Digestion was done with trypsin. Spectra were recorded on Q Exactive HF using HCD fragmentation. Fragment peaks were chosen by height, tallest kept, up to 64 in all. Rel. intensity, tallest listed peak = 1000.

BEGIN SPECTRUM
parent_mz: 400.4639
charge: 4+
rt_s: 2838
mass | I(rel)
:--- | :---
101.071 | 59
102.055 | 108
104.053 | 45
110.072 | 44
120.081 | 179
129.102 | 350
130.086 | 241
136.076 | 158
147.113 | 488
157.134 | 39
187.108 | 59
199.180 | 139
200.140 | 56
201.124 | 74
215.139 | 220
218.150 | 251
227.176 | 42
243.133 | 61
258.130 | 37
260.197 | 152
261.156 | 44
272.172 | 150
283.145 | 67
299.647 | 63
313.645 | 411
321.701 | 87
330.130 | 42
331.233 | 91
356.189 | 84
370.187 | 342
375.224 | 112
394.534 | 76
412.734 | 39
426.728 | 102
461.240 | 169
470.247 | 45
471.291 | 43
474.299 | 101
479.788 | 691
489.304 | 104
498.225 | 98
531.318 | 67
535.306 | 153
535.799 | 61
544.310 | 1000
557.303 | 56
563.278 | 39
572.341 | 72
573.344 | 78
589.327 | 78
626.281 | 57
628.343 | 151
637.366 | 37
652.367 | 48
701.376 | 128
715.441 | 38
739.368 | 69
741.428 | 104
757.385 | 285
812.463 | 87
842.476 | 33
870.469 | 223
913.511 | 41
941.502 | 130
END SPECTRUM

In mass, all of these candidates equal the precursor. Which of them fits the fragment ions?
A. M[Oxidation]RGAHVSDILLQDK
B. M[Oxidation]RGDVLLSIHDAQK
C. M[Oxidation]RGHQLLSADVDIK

C, that is, M[Oxidation]RGHQLLSADVDIK. Matched b and y ion counts: 1 for A, 5 for B and 11 for C.

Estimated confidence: very high
Fragment annotation:
y1 147.113
y2 260.197
y3 375.224
b4 498.225
b5 626.281
b5 2+ 313.645
b6 739.368
b6 2+ 370.187
b7 2+ 426.728
b8 2+ 470.247
b10 2+ 563.278
y1-H2O 129.102
y1-NH3 130.086
b8-H2O 2+ 461.240
DVD internal 330.130
immonium Q 101.071
immonium M 104.053
immonium H 110.072